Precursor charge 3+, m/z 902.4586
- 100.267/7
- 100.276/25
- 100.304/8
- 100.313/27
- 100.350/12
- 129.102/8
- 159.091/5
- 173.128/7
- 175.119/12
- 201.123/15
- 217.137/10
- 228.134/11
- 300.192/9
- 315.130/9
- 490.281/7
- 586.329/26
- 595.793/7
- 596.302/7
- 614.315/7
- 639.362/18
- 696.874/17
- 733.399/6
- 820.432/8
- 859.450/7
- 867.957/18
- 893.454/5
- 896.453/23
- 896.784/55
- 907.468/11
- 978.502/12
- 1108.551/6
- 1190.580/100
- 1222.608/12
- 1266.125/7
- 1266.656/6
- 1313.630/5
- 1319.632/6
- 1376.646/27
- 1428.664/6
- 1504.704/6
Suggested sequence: MIGANANAIDRGEDRNLFKEAMLR (60%)
Peak identities:
- 175.119: y1
- 217.137: a2
- 490.281: y4
- 639.362: y10^2+
- 696.874: y11^2+
- 859.450: y14-17^2+
- 867.957: y14^2+
- 896.453: prec-18^3+
- 896.784: prec-17^3+
- 1108.551: b20^2+
- 1222.608: y22-17^2+
- 1266.125: b23^2+
- 1313.630: b13
- 1428.664: b14
Likely co-fragmented peptide: SLVQGEPDASSFPSGGLR/2 at m/z 902.45, with b2 201.123, b3 300.192, y6 586.329, b6 614.315, y7 733.399, y8 820.432, y9 907.468, y10 978.502, y12 1190.580, y13 1319.632, y14 1376.646, y15 1504.704

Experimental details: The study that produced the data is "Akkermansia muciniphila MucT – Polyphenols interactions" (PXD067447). In terms of species, the sample is from Akkermansia muciniphila ATCC BAA-835. Experimental condition: strain: MucT (ATCC BAA-835); material: cells; medium: basal medium; treatment: vehicle control; time: 21 h. Protein cleavage by trypsin. These are HCD spectra acquired on Orbitrap Exploris 480.